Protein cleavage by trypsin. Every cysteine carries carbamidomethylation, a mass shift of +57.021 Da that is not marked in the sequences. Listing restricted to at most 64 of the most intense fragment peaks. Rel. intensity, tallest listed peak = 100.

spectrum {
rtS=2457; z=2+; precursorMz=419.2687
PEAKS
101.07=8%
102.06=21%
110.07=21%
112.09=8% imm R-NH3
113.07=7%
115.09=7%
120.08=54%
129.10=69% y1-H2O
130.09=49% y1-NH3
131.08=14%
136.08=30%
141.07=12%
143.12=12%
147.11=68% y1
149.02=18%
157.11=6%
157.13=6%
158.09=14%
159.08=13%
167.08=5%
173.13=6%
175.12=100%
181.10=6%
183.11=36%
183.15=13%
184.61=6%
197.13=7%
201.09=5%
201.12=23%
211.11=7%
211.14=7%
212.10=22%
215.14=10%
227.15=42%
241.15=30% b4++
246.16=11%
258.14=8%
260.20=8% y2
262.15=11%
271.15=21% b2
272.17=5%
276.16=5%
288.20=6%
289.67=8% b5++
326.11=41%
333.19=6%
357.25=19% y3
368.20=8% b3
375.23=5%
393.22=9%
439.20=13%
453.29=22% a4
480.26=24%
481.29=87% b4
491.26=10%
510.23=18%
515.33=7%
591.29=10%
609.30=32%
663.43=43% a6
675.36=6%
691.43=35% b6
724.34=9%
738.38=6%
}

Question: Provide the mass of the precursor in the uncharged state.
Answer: First m/z − 1.00728, then × 2: 836.523 Da.

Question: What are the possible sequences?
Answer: RNPLPLK, 0.90

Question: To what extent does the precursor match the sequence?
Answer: Referenced to the computed m/z of 419.2689, the error is -0.4 ppm.

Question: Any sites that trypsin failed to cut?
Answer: 1, C-terminal to R1.

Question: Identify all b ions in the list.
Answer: b2, b3, b4, b5 and b6.